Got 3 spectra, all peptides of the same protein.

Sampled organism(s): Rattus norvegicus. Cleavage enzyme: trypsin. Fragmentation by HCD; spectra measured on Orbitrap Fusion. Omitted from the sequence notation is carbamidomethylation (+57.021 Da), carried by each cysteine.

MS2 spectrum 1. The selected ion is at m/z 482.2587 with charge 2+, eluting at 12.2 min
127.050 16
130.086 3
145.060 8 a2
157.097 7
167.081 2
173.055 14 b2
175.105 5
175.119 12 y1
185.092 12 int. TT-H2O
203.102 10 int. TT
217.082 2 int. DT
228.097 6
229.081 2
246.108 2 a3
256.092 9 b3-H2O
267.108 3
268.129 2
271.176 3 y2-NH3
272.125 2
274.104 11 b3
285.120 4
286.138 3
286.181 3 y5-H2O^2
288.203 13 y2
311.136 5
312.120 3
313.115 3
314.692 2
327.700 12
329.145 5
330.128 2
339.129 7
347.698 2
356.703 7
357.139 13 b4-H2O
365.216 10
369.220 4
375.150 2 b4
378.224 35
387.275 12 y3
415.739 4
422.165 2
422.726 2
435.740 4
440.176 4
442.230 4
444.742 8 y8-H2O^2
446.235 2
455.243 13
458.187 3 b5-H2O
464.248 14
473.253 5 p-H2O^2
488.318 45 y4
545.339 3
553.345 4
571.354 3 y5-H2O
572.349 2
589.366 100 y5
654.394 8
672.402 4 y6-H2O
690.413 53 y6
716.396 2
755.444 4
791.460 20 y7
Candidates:
  GDTTTTVLR 0.99

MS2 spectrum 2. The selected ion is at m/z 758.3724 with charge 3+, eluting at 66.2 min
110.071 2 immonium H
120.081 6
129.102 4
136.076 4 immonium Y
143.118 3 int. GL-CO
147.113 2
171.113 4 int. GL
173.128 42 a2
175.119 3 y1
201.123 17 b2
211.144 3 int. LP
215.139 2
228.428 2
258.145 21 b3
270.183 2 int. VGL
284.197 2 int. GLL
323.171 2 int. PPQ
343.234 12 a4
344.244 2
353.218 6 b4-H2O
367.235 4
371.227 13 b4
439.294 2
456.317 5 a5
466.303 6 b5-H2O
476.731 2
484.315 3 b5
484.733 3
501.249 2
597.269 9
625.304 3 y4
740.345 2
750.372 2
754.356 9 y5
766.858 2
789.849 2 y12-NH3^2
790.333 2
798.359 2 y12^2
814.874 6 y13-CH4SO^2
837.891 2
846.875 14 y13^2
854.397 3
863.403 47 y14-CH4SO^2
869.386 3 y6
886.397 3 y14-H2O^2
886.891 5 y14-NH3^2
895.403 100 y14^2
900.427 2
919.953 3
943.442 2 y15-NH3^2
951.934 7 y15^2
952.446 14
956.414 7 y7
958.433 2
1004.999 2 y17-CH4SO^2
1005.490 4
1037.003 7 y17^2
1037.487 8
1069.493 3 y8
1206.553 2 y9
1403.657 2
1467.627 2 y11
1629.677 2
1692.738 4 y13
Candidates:
  TVGLLPPQNM[+15.9949]HISDEWYTR 0.99

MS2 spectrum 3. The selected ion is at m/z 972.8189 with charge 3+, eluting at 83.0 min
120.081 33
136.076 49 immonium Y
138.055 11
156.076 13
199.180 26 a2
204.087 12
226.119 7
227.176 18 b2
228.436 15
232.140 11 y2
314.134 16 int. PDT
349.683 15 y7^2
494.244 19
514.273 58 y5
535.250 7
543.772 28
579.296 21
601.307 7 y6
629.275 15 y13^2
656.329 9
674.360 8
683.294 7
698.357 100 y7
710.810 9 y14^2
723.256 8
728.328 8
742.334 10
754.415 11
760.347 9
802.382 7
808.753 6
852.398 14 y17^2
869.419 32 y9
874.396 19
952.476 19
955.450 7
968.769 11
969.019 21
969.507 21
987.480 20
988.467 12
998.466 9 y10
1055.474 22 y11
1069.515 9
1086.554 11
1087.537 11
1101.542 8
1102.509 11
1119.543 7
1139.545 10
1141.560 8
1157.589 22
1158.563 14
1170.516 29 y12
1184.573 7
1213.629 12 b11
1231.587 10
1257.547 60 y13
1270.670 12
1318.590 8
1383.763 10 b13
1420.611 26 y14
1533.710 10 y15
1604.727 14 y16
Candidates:
  LIPDTPYSVNIVALYSDGEGNPSPGQGR 0.99

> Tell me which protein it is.
Collagen type XII alpha 1 chain (Col12a1, A0A0G2KAJ7).